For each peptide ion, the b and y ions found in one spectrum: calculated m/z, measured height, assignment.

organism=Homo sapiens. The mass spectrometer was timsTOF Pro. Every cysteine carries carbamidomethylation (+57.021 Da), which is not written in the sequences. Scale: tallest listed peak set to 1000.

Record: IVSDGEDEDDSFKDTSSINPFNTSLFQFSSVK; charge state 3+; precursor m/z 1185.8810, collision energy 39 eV
1. (808.4094 1000) <y(14)++>
2. (751.3879 874) <y(13)++>
3. (415.2187 863) <b(4)>
4. (420.2453 842) <y(4)>
5. (567.3137 832) <y(5)>
6. (970.9158 716) <b(18)++>
7. (842.4407 610) <y(7)>
8. (1149.9979 579) <b(21)++>
9. (1301.0592 558) <b(24)++>
10. (1076.4636 547) <b(20)++>
11. (1431.1354 547) <b(26)++>
12. (1197.6024 537) <y(21)++>
13. (1356.1454 526) <y(24)++>
14. (1027.9373 516) <b(19)++>
15. (1672.2417 495) <y(30)++>
16. (1042.5568 453) <y(9)>
17. (1257.5432 442) <b(23)++>
18. (1357.6012 442) <b(25)++>
19. (1501.7686 442) <y(13)>
20. (1207.0193 432) <b(22)++>
21. (716.3098 421) <b(7)>
22. (960.3793 389) <b(9)>
23. (955.5247 368) <y(8)>
24. (1309.5066 295) <b(12)>
25. (1571.2122 295) <y(28)++>
26. (601.2828 274) <b(6)>
27. (695.3723 274) <y(6)>
28. (914.3738 253) <b(17)++>
29. (845.3523 126) <b(8)>
30. (951.9835 116) <y(17)++>
31. (1437.6016 116) <b(13)>
32. (1495.1647 116) <b(27)++>
33. (1075.4062 105) <b(10)>

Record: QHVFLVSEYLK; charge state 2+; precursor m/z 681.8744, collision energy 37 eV
1. (998.5557 1000) <y(8)>
2. (260.1969 684) <y(2)>
3. (811.4461 631) <b(7)>
4. (365.1932 612) <b(3)>
5. (639.3348 612) <y(5)>
6. (423.2602 526) <y(3)>
7. (738.4033 493) <y(6)>
8. (266.1248 487) <b(2)>
9. (1103.5520 441) <b(9)>
10. (724.4141 415) <b(6)>
11. (851.4873 322) <y(7)>
12. (512.2616 316) <b(4)>
13. (552.3028 303) <y(4)>
14. (625.3456 296) <b(5)>
15. (1097.6241 178) <y(9)>
16. (1216.6361 72) <b(10)>

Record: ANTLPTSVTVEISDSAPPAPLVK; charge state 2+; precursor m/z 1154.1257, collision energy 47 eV
1. (721.4607 1000) <y(7)>
2. (879.5298 990) <y(9)>
3. (287.1350 950) <b(3)>
4. (456.3181 930) <y(4)>
5. (1422.7838 840) <y(14)>
6. (497.2718 590) <b(5)>
7. (685.3515 530) <b(7)>
8. (792.4978 520) <y(8)>
9. (994.5568 520) <y(10)>
10. (527.3552 490) <y(5)>
11. (1622.9000 490) <y(16)>
12. (784.4199 480) <b(8)>
13. (885.4677 460) <b(9)>
14. (1323.7155 440) <y(13)>
15. (400.2191 390) <b(4)>
16. (984.5360 340) <b(10)>
17. (1428.7217 250) <b(14)>
18. (1683.8436 250) <b(17)>
19. (624.4079 200) <y(6)>
20. (1113.5786 200) <b(11)>
21. (1226.6627 200) <b(12)>
22. (1081.5887 100) <y(11)>
23. (1194.6729 100) <y(12)>
24. (1515.7537 100) <b(15)>

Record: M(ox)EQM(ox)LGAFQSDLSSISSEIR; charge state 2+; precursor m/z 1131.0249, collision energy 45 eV
1. (665.2633 1000) <b(5)>
2. (504.2776 970) <y(4)>
3. (591.3097 758) <y(5)>
4. (704.3937 737) <y(6)>
5. (417.2456 717) <y(3)>
6. (793.3219 596) <b(7)>
7. (288.2030 535) <y(2)>
8. (878.4578 515) <y(8)>
9. (1193.6008 495) <y(11)>
10. (552.1793 434) <b(4)>
11. (940.3903 424) <b(8)>
12. (791.4258 414) <y(7)>
13. (1068.4489 414) <b(9)>
14. (1596.7864 404) <y(15)>
15. (1270.5078 394) <b(11)>
16. (722.2848 384) <b(6)>
17. (991.5419 303) <y(9)>
18. (1383.5919 293) <b(12)>
19. (1468.7278 252) <y(13)>
20. (405.1439 232) <b(3)>
21. (1106.5688 222) <y(10)>
22. (1470.6239 111) <b(13)>
23. (1321.6594 101) <y(12)>

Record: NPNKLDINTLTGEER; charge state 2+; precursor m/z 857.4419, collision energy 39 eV
1. (591.2733 1000) <y(5)>
2. (454.2408 923) <b(4)>
3. (1147.5590 731) <y(10)>
4. (567.3250 673) <b(5)>
5. (1032.5320 519) <y(9)>
6. (919.4479 481) <y(8)>
7. (704.3574 404) <y(6)>
8. (805.4050 212) <y(7)>

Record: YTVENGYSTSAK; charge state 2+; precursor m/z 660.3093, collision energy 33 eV
1. (827.3893 1000) <y(8)>
2. (956.4319 921) <y(9)>
3. (493.2293 816) <b(4)>
4. (265.1183 684) <b(2)>
5. (713.3464 474) <y(7)>
6. (493.2617 434) <y(5)>
7. (1055.5004 434) <y(10)>

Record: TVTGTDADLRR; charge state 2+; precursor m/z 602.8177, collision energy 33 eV
1. (359.1925 1000) <b(4)>
2. (630.3682 962) <y(5)>
3. (559.3311 868) <y(4)>
4. (903.4643 849) <y(8)>
5. (1030.5164 830) <b(10)>
6. (444.3041 812) <y(3)>
7. (1004.5120 812) <y(9)>
8. (846.4428 698) <y(7)>
9. (331.2201 547) <y(2)>
10. (761.3312 509) <b(8)>
11. (745.3951 189) <y(6)>

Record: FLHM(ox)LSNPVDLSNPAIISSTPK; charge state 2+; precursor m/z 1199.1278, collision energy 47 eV
1. (519.2773 1000) <y(5)>
2. (658.3381 864) <b(5)>
3. (1114.6102 602) <y(11)>
4. (859.4131 591) <b(7)>
5. (1170.5612 489) <b(10)>
6. (432.2453 455) <y(4)>
7. (913.5353 432) <y(9)>
8. (398.2187 409) <b(3)>
9. (745.3702 409) <b(6)>
10. (745.4454 330) <y(7)>

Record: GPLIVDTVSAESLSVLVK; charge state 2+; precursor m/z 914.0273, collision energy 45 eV
1. (268.1656 1000) <b(3)>
2. (480.3181 692) <b(5)>
3. (745.4818 408) <y(7)>
4. (359.2653 324) <y(3)>
5. (381.2496 320) <b(4)>
6. (696.3926 320) <b(7)>
7. (545.3657 308) <y(5)>
8. (595.3450 296) <b(6)>
9. (246.1812 292) <y(2)>
10. (1032.5935 284) <y(10)>
11. (795.4611 272) <b(8)>
12. (658.4498 220) <y(6)>
13. (945.5615 216) <y(9)>
14. (1347.7366 212) <y(13)>
15. (1131.6620 200) <y(11)>
16. (1232.7096 196) <y(12)>
17. (874.5244 188) <y(8)>
18. (1446.8051 184) <y(14)>
19. (882.4931 180) <b(9)>
20. (458.3337 152) <y(4)>
21. (953.5302 144) <b(10)>
22. (1082.5729 96) <b(11)>
23. (1282.6890 92) <b(13)>
24. (1559.8890 40) <y(15)>

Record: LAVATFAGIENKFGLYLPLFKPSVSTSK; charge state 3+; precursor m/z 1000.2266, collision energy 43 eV
1. (595.8426 1000) <y(11)++>
2. (284.1969 712) <b(3)>
3. (705.3777 693) <y(7)>
4. (710.3852 601) <b(14)++>
5. (1272.1991 562) <y(23)++>
6. (1013.5722 516) <y(18)++>
7. (456.2816 510) <b(5)>
8. (1198.6648 490) <y(22)++>
9. (603.3501 484) <b(6)>
10. (681.8745 464) <b(13)++>
11. (848.4589 418) <b(16)++>
12. (1134.6355 405) <y(20)++>
13. (652.3846 386) <y(12)++>
14. (355.2340 359) <b(4)>
15. (980.5411 359) <y(9)>
16. (335.1925 346) <y(3)>
17. (905.0009 327) <b(17)++>
18. (956.5508 327) <y(17)++>
19. (1322.7229 327) <y(24)++>
20. (733.9163 320) <y(13)++>
21. (1532.8472 294) <b(15)>
22. (731.4086 288) <b(8)>
23. (766.9272 281) <b(15)++>
24. (1289.2277 274) <b(24)++>
25. (422.2245 268) <y(4)>
26. (844.4927 242) <b(9)>
27. (608.3250 235) <y(6)>
28. (1303.7620 229) <y(12)>
29. (674.3872 209) <b(7)>
30. (833.4727 209) <y(8)>
31. (1087.5782 196) <b(11)>
32. (1466.8253 163) <y(13)>
33. (1163.1462 150) <y(21)++>
34. (1358.2415 144) <y(25)++>
35. (1190.6780 137) <y(11)>
36. (1215.6732 137) <b(12)>
37. (1093.6252 72) <y(10)>
38. (521.2930 65) <y(5)>
39. (973.5353 65) <b(10)>
40. (1078.0935 65) <y(19)++>

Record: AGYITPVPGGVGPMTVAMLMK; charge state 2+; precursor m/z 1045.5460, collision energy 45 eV
1. (793.4310 1000) <y(7)>
2. (1012.5462 833) <b(11)>
3. (702.3821 750) <b(7)>
4. (1069.5676 679) <b(12)>
5. (506.2609 667) <b(5)>
6. (292.1292 619) <b(3)>
7. (1388.7098 548) <y(14)>
8. (405.2133 524) <b(4)>
9. (603.3137 524) <b(6)>
10. (1291.6571 524) <y(13)>
11. (1078.5458 440) <y(10)>
12. (593.3149 369) <y(5)>
13. (1234.6356 310) <y(12)>
14. (1584.8311 119) <y(16)>